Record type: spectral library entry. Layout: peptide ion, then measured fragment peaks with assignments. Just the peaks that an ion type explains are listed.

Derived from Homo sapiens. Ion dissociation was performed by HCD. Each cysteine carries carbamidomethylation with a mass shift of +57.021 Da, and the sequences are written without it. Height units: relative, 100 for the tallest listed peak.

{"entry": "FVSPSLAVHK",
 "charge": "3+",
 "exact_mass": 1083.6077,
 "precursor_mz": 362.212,
 "mzs": [110.072, 120.082, 129.103, 130.087, 147.114, 157.098, 159.114, 167.083, 173.130, 185.093, 187.109, 192.125, 201.125, 219.151, 227.644, 237.136, 247.146, 254.115, 266.163, 272.126, 280.168, 284.173, 298.179, 308.173, 318.698, 327.703, 334.178, 365.235, 369.216, 376.229, 383.243, 410.740, 419.745, 421.258, 436.270, 454.280, 460.275, 468.288, 500.254, 518.265, 567.366, 605.344, 636.386, 654.398, 751.450, 838.491],
 "intensities": [13.9, 100.0, 5.9, 3.6, 8.5, 20.9, 6.2, 3.6, 3.3, 23.0, 5.4, 1.2, 1.1, 50.7, 2.7, 10.3, 14.7, 12.9, 15.3, 8.8, 1.1, 29.0, 1.1, 10.7, 2.7, 1.1, 9.2, 1.1, 2.4, 42.2, 10.3, 4.5, 13.1, 2.7, 3.7, 32.5, 1.0, 1.2, 4.0, 3.2, 14.7, 3.4, 7.0, 33.0, 12.6, 1.2],
 "ion": ["immonium H", "immonium F", "y1-H2O", "y1-NH3", "y1", "int. SP-CO", "int. VS-CO", "int. SP-H2O", "int. SL-CO", "int. SP", "int. VS", "y3²⁺", "int. SL", "a2", "y4²⁺", "int. VH", "b2", "int. SPS-H2O", "y2-H2O", "int. SPS", "y8³⁺", "y2", "int. PSL", "int. AVH", "y6-H2O²⁺", "y6²⁺", "b3", "y3-H2O", "int. PSLA", "y7²⁺", "y3", "y8-H2O²⁺", "y8²⁺", "int. LAVH", "y4-H2O", "y4", "y9-H2O²⁺", "int. PSLAV", "b5-H2O", "b5", "y5", "int. PSLAVH", "y6-H2O", "y6", "y7", "y8"]}
Confidence: near certain

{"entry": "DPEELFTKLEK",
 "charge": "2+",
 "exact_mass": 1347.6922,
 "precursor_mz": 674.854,
 "mzs": [120.081, 129.102, 130.086, 147.113, 185.092, 195.076, 199.108, 213.087, 227.102, 230.150, 249.123, 258.144, 259.093, 276.156, 324.119, 342.129, 356.146, 377.216, 389.240, 453.162, 469.228, 471.171, 517.334, 556.263, 559.808, 568.812, 584.256, 608.335, 617.339, 618.381, 665.850, 666.345, 731.320, 765.448, 878.536, 989.567, 1007.581, 1073.541, 1118.608, 1119.583, 1136.626, 1202.584],
 "intensities": [3.5, 16.2, 11.7, 21.2, 34.3, 7.1, 7.8, 29.1, 16.0, 7.9, 2.9, 9.5, 7.7, 10.7, 8.8, 29.3, 12.5, 2.4, 14.0, 3.3, 3.9, 36.5, 8.6, 2.6, 14.3, 4.3, 20.5, 8.8, 100.0, 20.1, 11.0, 11.3, 7.5, 45.8, 44.1, 2.6, 35.6, 3.9, 3.7, 3.6, 18.0, 7.2],
 "ion": ["immonium F", "y1-H2O", "y1-NH3", "y1", "a2", "b2-H2O", "int. PE-CO", "b2", "int. PE", "int. TK", "int. FT", "y2-H2O", "int. EE", "y2", "b3-H2O", "b3", "int. PEE", "int. FTK", "y3", "b4-H2O", "int. PEEL", "b4", "y4", "a5", "y9-H2O²⁺", "y9²⁺", "b5", "y10-H2O²⁺", "y10²⁺", "y5", "p-H2O²⁺", "p-NH3²⁺", "b6", "y6", "y7", "y8-H2O", "y8", "b9", "y9-H2O", "y9-NH3", "y9", "b10"]}
Confidence: near certain